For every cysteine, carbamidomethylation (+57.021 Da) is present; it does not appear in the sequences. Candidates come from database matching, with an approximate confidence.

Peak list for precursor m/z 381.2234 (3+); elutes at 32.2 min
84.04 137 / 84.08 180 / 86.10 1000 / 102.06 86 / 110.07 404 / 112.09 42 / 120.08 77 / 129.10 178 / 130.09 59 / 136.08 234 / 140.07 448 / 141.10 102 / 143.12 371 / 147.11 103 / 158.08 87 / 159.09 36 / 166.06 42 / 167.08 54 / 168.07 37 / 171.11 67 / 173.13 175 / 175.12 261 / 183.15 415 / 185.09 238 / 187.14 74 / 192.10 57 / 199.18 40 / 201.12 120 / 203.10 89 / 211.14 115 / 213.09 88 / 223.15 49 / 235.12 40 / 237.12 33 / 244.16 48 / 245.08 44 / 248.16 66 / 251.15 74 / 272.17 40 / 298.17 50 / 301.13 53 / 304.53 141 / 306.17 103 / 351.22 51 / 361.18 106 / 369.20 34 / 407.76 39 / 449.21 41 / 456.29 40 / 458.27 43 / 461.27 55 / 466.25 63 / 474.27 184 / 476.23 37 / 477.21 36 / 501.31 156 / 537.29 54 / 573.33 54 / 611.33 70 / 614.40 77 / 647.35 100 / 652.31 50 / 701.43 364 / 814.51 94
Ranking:
#1 ETPLSLTRPK (confidence 99%)
Formula: C50H88N14O16; Precursor error: -1.7 ppm; Intensity explained: 39%; Bonds covered: 7 of 9; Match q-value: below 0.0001; Order not shown by the fragments: E1-T2, T7-R8
What each peak is:
86.10 Imm-L/I
701.43 y6
84.08 Imm-K-17
129.10 y1-18
501.31 y4
304.53 y8^3
84.04 Imm-E-18
147.11 y1
814.51 y7
203.10 a2
213.09 b2-18
102.06 a1
614.40 y5
130.09 y1-17
351.22 y6^2
298.17 int. PLS
244.16 y2
458.27 int. SLTR
112.09 Imm-R-17
272.17 y7^3
456.29 y8^2
407.76 y7^2

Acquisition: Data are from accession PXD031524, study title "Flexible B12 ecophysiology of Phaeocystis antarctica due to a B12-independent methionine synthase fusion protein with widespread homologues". Sample organism: Phaeocystis antarctica. The peptides result from digestion with trypsin. Acquisition instrument: Q Exactive.